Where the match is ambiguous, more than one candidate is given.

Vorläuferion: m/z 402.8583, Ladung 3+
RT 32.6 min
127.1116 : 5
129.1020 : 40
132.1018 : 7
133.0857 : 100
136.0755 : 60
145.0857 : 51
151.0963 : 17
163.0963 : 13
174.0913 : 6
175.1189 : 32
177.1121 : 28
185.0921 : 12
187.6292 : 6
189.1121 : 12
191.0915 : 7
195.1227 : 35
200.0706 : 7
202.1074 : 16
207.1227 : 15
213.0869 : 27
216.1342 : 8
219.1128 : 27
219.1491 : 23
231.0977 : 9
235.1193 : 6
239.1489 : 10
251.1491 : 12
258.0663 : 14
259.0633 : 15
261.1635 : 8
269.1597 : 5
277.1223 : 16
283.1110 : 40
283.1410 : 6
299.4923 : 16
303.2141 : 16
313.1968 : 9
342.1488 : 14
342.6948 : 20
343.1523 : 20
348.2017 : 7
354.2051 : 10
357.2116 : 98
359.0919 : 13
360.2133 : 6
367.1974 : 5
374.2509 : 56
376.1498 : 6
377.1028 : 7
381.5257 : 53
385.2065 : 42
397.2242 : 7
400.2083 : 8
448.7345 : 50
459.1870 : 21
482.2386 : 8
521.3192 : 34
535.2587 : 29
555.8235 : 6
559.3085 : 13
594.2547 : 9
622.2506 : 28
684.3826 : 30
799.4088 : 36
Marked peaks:
175.1189	y1
303.2141	y2
374.2509	y3
187.6292	y3^2
521.3192	y4
261.1635	y4^2
684.3826	y5
342.6948	y5^2
799.4088	y6
400.2083	y6^2
448.7345	y7^2
299.4923	y7^3
459.1870	b4-64
622.2506	b5-64
283.1110	a2
381.5257	precursor-64^3
376.1498	YPD internal
594.2547	PDYFA internal
136.0755	immonium Y
Likeliest peptide: M[Oxidation]YPDYFAKR 99%
PTMs: oxidation on M1
Calculated mass: 1205.5539 Da
Backbone bonds with an ion: 7 of 8
From protein: NADH dehydrogenase [ubiquinone] 1 beta subcomplex subunit 9 (NDUFB9, Q9Y6M9)
Location: 114-122
Taxon: Homo sapiens

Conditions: The sample is from Homo sapiens. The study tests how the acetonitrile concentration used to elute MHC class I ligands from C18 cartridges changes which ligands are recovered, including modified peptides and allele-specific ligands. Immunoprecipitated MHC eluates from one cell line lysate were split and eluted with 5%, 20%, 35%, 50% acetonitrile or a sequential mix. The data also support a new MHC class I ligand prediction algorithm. Experimental condition: strain: LP-1; material: cell line MHC class I immunopeptides; extract: 20% acetonitrile C18 elution. Measurement was carried out with no protease digestion. Fragmentation: HCD; instrument: Q Exactive.